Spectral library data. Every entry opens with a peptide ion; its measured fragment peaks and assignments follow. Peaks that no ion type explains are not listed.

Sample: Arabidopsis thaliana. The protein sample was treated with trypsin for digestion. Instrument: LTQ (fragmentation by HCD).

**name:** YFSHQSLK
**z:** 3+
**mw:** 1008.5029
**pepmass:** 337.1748
#mz, Relative, Annotation
101.071, 12, imm(Q)
110.071, 16, imm(H)
120.081, 39, imm(F)
129.102, 46, y1-H2O
130.086, 34, y1-NH3
136.076, 100, imm(Y)
147.113, 53, y1
260.196, 8, y2
283.143, 5, a2
306.675, 7, y5 2+
350.191, 11, y6 2+
423.723, 5, y7 2+
458.262, 4, y4-NH3
475.285, 4, y4
612.346, 4, y5
699.374, 5, y6
Confidence in the match: 99%

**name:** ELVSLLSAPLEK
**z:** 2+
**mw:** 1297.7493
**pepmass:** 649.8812
#mz, Relative, Annotation
129.102, 19, y1-H2O
147.113, 20, y1
215.139, 100, a2
225.122, 18, b2-H2O
243.133, 88, b2
276.154, 12, y2
282.180, 15, internal-APL
324.189, 16, b3-H2O
340.186, 14, internal-PLE
342.203, 16, b3
411.221, 26, b4-H2O
486.292, 98, y4
557.327, 29, y5
644.360, 70, y6
757.444, 62, y7
870.528, 22, y8
957.560, 52, y9
1056.626, 15, y10
Confidence in the match: 99%

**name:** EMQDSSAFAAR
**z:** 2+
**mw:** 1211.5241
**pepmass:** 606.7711
#mz, Relative, Annotation
101.071, 43, imm(Q)
104.053, 83, imm(M)
120.081, 74, imm(F)
175.119, 85, y1
233.094, 47, a2
317.191, 25, y3
464.261, 26, y4
467.719, 34, y9-H2O 2+
535.297, 100, y5
622.329, 40, y6
709.362, 54, y7
824.387, 65, y8
952.453, 33, y9
Confidence in the match: 99%

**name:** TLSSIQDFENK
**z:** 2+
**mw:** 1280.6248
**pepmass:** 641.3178
#mz, Relative, Annotation
101.071, 11, imm(Q)
102.055, 6, imm(E)
120.081, 81, imm(F)
129.102, 18, y1-H2O
147.112, 9, y1
187.144, 100, a2
215.138, 30, b2
261.155, 10, y2
371.190, 5, b4-H2O
537.265, 6, y4
652.290, 7, y5
780.349, 8, y6
980.470, 6, y8
1067.497, 27, y9
Confidence in the match: 99%